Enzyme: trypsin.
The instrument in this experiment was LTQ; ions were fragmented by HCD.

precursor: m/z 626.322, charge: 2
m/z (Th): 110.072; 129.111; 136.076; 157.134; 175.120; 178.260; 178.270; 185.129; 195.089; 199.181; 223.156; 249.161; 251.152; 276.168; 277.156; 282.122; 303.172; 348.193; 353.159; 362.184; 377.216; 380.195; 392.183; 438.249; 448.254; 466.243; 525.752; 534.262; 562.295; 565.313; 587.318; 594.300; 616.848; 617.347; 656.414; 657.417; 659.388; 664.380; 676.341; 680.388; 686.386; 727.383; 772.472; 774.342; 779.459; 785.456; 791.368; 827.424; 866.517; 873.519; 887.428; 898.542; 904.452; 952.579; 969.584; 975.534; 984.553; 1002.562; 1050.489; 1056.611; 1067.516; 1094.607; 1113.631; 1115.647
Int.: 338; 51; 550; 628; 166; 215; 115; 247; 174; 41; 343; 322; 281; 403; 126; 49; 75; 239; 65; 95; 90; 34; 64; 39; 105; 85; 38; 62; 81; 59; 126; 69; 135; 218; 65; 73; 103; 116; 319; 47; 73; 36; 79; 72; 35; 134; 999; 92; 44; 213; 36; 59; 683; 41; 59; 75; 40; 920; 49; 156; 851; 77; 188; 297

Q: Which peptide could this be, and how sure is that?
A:
1. AIYLDNNATTR (0.99)

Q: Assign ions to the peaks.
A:
136.076,immonium Y
157.134,a2
175.120,y1
185.129,b2
249.161,int(IY-CO)
276.168,y2
277.156,int(IY)
348.193,b3
377.216,y3
392.183,int(YLD)
448.254,y4
525.752,y9-NH3^2
534.262,y9^2
562.295,y5
676.341,y6
774.342,y7-NH3
791.368,y7
887.428,y8-NH3
904.452,y8
1050.489,y9-NH3
1067.516,y9
Probable co-eluting peptide: HGSAIVVPVDTR (2+), giving b2 195.089, b3 282.122, b4 353.159, b5 466.243, b6 565.313, y5 587.318, b7 664.380, y6 686.386, y7 785.456, y8 898.542, y9 969.584, b10 975.534, y10 1056.611, y11 1113.631